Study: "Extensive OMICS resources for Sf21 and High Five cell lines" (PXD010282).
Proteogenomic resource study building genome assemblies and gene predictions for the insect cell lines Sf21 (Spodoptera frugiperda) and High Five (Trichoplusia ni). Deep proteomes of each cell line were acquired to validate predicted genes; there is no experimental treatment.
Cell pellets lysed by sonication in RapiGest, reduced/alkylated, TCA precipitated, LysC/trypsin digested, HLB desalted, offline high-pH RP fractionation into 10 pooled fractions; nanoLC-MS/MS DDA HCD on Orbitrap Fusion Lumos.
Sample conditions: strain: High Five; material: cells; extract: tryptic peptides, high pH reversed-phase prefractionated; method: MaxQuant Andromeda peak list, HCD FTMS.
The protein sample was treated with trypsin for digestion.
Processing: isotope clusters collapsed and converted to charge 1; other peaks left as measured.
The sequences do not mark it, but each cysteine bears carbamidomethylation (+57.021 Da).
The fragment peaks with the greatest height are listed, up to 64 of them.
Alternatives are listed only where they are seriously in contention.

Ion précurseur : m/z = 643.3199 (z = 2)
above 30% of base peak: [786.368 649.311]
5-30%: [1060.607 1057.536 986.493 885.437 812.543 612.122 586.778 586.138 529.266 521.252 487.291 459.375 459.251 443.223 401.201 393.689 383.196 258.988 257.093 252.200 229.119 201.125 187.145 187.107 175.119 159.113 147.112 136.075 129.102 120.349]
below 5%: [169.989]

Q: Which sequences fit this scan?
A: LDATVHQSMAGR
Match probability: 99%

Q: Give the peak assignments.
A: 175.119 (y1), 201.125 (a2), 229.119 (b2), 383.196 (b7++), 393.689 (y7++), 401.201 (b4), 443.223 (y8++), 521.252 (y5), 529.266 (y10++), 586.778 (y11++), 649.311 (y6), 786.368 (y7), 885.437 (y8), 986.493 (y9)

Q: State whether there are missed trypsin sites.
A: Zero.

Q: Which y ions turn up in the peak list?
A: y1, y5, y6, y7, y8, y9, y10 and y11.